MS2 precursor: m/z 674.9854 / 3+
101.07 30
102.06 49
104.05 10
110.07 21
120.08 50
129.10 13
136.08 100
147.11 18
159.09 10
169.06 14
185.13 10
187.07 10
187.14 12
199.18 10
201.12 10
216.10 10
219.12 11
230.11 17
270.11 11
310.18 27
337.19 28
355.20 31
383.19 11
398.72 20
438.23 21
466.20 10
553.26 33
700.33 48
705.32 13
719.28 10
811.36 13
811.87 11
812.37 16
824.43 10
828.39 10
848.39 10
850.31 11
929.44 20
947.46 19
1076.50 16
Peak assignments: {"y1": 147.11, "y2": 310.18, "y3": 438.23, "y4": 553.26, "y5": 700.33, "y6": 828.39, "y7": 929.44, "y11 2+": 705.32, "y13 2+": 811.87, "y16 2+": 947.46, "b2": 187.07, "y1-H2O": 129.10, "y6-NH3": 811.36, "b2-H2O": 169.06, "b3-H2O": 270.11, "b4-H2O": 383.19, "b8-H2O": 848.39, "b10-H2O": 1076.50, "a1": 102.06, "int TQ": 230.11, "int NVHD": 466.20, "Imm-Q": 101.07, "Imm-H": 110.07, "Imm-F": 120.08, "Imm-Y": 136.08, "y13 2+ 13C": 812.37}
Peptide matches:
* EGTINVHDVETQFN[Deamidated]QYK 95%
Theoretical neutral mass: 2021.9330 Da; Share of listed intensity explained: 76%; Taxon: Homo sapiens; Residues whose order the peaks leave open: T3-I4, N5-V6, H7-E10

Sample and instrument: Taxon: Homo sapiens. Recorded for this sample: material: breast tumour tissue (FFPE) spiked with super-SILAC mix. The protease here was trypsin. Fragment ions were generated by HCD.